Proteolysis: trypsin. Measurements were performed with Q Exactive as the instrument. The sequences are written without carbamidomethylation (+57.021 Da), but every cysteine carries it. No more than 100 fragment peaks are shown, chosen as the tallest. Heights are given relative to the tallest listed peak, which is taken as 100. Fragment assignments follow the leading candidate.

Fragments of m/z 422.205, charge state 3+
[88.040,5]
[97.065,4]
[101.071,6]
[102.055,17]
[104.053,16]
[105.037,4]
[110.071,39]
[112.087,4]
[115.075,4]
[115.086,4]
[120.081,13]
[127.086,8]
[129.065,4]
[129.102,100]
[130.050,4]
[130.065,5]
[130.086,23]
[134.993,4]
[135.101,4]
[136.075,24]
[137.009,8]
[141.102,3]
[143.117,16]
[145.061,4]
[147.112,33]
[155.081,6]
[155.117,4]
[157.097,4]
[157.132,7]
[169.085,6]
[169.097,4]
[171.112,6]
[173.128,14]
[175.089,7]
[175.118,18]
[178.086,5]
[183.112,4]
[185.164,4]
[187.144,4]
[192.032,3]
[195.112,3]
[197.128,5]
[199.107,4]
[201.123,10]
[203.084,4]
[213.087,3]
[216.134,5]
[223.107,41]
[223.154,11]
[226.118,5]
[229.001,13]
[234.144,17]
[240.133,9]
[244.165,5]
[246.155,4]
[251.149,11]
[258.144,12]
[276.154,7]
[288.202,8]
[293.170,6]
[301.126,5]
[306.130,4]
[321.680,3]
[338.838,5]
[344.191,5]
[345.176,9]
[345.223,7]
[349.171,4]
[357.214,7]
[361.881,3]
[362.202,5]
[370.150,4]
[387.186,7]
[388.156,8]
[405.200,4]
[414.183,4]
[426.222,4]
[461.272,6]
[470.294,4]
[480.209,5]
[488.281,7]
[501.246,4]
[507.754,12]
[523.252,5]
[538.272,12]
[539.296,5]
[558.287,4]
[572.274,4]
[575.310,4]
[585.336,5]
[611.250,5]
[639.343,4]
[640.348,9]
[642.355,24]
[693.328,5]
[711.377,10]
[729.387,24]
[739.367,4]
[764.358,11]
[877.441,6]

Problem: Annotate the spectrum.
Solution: 147.112: y1 +K, 276.154: y2 +E, 405.200: y3 +E, 693.328: y5 +CK, 764.358: y6 +A, 877.441: y7 +L, 507.754: y8++ +H, 338.838: y8+++, 388.156: b3 +SYH, 501.246: b4 +L, 572.274: b5 +A, 129.102: y1-H2O, 130.086: y1-NH3, 258.144: y2-H2O, 387.186: y3-H2O, 370.150: b3-H2O, 223.107: a2, 102.055: imm E, 110.071: imm H, 136.075: imm Y

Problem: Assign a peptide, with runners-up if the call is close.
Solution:
- SYHLACKEEK	99%